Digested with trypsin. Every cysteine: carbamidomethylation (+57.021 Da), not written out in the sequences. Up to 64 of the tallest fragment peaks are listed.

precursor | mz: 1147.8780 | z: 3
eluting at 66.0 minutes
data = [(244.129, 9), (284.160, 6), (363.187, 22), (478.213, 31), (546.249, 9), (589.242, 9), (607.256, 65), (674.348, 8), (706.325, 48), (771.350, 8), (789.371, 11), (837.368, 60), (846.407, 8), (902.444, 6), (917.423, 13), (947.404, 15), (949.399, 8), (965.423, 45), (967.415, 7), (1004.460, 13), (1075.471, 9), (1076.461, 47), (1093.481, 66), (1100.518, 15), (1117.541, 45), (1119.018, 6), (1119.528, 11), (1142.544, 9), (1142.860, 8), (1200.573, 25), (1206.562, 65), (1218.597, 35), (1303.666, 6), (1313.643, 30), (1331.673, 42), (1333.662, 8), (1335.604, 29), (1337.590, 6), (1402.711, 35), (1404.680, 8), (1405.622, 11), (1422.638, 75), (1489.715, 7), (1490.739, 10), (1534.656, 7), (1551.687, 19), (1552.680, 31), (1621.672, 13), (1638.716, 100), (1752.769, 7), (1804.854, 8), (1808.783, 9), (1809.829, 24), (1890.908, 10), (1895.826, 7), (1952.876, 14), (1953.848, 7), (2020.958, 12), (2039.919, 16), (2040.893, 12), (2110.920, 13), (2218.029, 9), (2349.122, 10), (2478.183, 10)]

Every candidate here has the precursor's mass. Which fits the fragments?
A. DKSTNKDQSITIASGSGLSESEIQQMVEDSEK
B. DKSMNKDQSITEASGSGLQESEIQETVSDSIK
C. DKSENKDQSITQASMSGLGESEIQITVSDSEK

The answer is DKSTNKDQSITIASGSGLSESEIQQMVEDSEK, option A. How many b and y ions does each candidate match? 29 for A, 2 for B and 4 for C.

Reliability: near certain
Peak identities: 363.187 = y3; 478.213 = y4; 607.256 = y5; 706.325 = y6; 837.368 = y7; 965.423 = y8; 1093.481 = y9; 1206.562 = y10; 1335.604 = y11; 1422.638 = y12; 1551.687 = y13; 1638.716 = y14; 1895.826 = y17; 1952.876 = y18; 2039.919 = y19; 2110.920 = y20; 244.129 = b2; 546.249 = b5; 674.348 = b6; 789.371 = b7; 917.423 = b8; 1004.460 = b9; 1117.541 = b10; 1218.597 = b11; 1331.673 = b12; 1402.711 = b13; 902.444 = b18++; 1890.908 = b19; 2349.122 = b23; 589.242 = y5-H2O; 947.404 = y8-H2O; 1075.471 = y9-H2O; 1076.461 = y9-NH3; 1405.622 = y12-NH3; 1534.656 = y13-NH3; 1621.672 = y14-NH3; 771.350 = b7-H2O; 1100.518 = b10-NH3; 1200.573 = b11-H2O; 2218.029 = b22-H2O; 1552.680 = y13 isotope